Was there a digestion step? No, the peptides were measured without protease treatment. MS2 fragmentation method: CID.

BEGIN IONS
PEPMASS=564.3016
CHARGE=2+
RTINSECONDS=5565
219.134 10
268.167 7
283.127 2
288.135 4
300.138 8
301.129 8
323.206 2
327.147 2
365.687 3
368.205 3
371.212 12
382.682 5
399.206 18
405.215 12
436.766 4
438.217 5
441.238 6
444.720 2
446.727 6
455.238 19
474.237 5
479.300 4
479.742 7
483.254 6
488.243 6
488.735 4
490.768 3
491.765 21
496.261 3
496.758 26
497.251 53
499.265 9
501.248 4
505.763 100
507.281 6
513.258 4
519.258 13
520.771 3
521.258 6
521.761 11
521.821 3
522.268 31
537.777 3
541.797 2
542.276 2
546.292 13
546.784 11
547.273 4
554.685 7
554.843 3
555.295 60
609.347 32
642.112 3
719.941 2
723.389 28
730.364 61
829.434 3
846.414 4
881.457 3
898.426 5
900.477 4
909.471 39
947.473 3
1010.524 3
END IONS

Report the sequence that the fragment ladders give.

For precursor m/z 564.3016 and charge 2+: neutral mass 1126.589 Da.

y-ion ladder, read starting at the C-terminus, from H2O plus a proton (19.018):
y2 219.134: +200.116 = possibly L/I + S, or T + V
y3 405.215: +186.081 = W
y4 519.258: +114.043 = N
Last y ion to whole peptide (MH+): 608.34 = a stretch that the mass alone does not identify

b series, N-terminal residue first, counted from a proton (1.007):
b? 368.205: +367.198 = a stretch that the mass alone does not identify
b? 496.261: +128.056 = Q
b? 609.347: +113.086 = L/I
b? 723.389: +114.042 = N
b? 909.471: +186.082 = W
b? 1010.524: +101.053 = T
MH+ less water exceeds the last b ion by 99.06, corresponding to V

So far the sequence reads [367.198]QLNWTV, with masses in place of the unread parts. L stands for leucine or isoleucine, which have the same mass.

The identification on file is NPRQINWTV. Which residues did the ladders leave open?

The gap of 367.198 is NPR, calculated 367.197.
Peptide mass: 1126.588 Da (calculated).

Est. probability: 0.99
Ion assignments:
* 219.13 = y2+
* 405.22 = y3+
* 519.26 = y4+
* 507.28 = y8++
* 368.21 = b3+
* 496.26 = b4+
* 609.35 = b5+
* 723.39 = b6+
* 909.47 = b7+
* 455.24 = b7++
* 1010.52 = b8+
* 505.76 = b8++
* 501.25 = y4-H2O+
* 446.73 = b7-NH3++
* 496.76 = b8-H2O++
* 497.25 = b8-NH3++
* 555.30 = p-H2O++
* 288.14 = int WT
* 301.13 = int NW
* 542.28 = int QINW